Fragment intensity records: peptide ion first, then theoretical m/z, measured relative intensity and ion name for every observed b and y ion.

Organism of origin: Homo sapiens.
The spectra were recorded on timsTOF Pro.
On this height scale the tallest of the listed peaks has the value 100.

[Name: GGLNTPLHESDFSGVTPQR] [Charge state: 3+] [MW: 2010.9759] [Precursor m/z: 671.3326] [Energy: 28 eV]
#Ion m/z,RelativeIntensity,assignment
303.1775,33,y2
342.1772,24,b4
372.7036,54,y7²⁺
400.2303,76,y3
443.2249,47,b5
460.2352,42,b9²⁺
501.2780,51,y4
503.7513,51,y9²⁺
561.2647,60,b11²⁺
600.3464,75,y5
634.7990,46,b12²⁺
657.3679,90,y6
678.3149,73,b13²⁺
680.3180,100,y12²⁺
744.3999,52,y7
785.3864,62,y14²⁺
790.4206,41,b8
835.9103,68,y15²⁺
891.4683,36,y8
892.9318,50,y16²⁺
1006.4952,31,y9
1093.5272,48,y10
1121.5222,27,b11
1222.5698,28,y11
1268.5906,20,b12

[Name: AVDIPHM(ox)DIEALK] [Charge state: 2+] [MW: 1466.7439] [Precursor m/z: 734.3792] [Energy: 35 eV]
#Ion m/z,RelativeIntensity,assignment
286.1397,100,b3
331.2340,33,y3
399.2238,30,b4
460.2766,16,y4
496.2766,3,b5
573.3607,13,y5
633.3355,28,b6
688.3876,16,y6
780.3709,17,b7
835.4230,32,y7
895.3978,4,b8
972.4819,19,y8
1069.5347,7,y9
1137.5245,27,b10
1208.5616,40,b11
1297.6456,6,y11
1321.6456,13,b12

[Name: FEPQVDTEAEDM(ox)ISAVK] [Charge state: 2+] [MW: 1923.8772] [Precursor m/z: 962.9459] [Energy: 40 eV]
#Ion m/z,RelativeIntensity,assignment
246.1812,80,y2
277.1183,66,b2
404.2504,100,y4
502.2296,22,b4
601.2980,57,b5
779.3968,30,y7
817.3727,45,b7
979.4765,64,y9
1017.4524,34,b9
1209.5668,24,y11
1423.6621,65,y13

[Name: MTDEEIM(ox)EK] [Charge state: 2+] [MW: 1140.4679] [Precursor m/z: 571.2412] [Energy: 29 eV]
#Ion m/z,RelativeIntensity,assignment
276.1554,72,y2
348.1224,79,b3
423.1908,88,y3
477.1650,52,b4
536.2748,100,y4
606.2076,37,b5
665.3174,65,y5
794.3600,78,y6
909.3870,88,y7
1010.4347,85,y8

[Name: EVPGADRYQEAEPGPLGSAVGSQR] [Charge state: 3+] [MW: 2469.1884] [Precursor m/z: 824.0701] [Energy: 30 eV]
#Ion m/z,RelativeIntensity,assignment
447.2310,37,y4
486.2671,71,y10²⁺
546.2994,36,y5
563.3042,88,y12²⁺
608.7833,31,b11²⁺
617.3365,44,y6
627.8255,65,y13²⁺
663.3441,71,y14²⁺
673.3046,100,b12²⁺
704.3686,29,y7
721.8310,84,b13²⁺
750.3417,66,b14²⁺
761.3900,56,y8
855.4101,55,b16²⁺
874.4741,49,y9
971.5269,71,y10
1028.5483,6,y11
1121.5460,59,y22²⁺
1125.6011,43,y12
1345.6019,57,b12

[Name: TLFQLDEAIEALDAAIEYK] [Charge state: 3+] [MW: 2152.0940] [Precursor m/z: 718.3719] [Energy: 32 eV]
#Ion m/z,RelativeIntensity,assignment
552.3028,76,y4
694.3770,32,y6
718.3694,100,y13²⁺
809.4039,50,y7
918.4567,6,b8
1344.7046,6,b12